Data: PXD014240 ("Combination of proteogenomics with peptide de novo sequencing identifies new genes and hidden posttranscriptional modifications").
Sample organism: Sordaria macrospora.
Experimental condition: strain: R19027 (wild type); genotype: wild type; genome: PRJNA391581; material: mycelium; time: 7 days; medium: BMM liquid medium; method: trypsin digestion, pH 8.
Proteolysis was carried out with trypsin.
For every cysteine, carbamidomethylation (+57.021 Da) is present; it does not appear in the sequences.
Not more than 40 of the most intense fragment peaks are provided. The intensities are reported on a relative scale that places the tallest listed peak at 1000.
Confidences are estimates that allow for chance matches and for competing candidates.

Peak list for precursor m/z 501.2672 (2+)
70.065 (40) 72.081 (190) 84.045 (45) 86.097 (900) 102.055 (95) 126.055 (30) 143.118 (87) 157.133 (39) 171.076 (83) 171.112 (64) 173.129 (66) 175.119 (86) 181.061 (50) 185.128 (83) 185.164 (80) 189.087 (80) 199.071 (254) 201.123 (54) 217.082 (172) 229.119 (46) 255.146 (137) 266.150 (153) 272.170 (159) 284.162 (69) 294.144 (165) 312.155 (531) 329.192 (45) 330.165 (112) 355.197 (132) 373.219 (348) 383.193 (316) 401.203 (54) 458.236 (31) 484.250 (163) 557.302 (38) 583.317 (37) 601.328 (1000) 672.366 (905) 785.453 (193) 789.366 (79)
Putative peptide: ESLAVETPR (99%)
PTMs: none; Precursor error: +0.9 ppm; Matched intensity: 87%; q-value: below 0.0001; Species: Sordaria macrospora; Residues the ladder does not order: E1-S2, V5-E6
Annotation: 70.065 immonium P, 72.081 immonium V, 84.045 immonium E-H2O, 86.097 immonium L/I, 102.055 a1, 143.118 internal AV-CO, 157.133 internal LA-CO, 171.112 internal AV, 173.129 internal SL-CO, 175.119 y1, 185.128 internal LA, 189.087 a2, 199.071 b2-H2O, 201.123 internal SL, 217.082 b2, 229.119 internal VE, 255.146 y2-NH3, 272.170 y2, 312.155 b3-H2O, 330.165 b3, 373.219 y3, 383.193 b4-H2O, 401.203 b4, 484.250 y4-H2O, 583.317 y5-H2O, 601.328 y5, 672.366 y6, 785.453 y7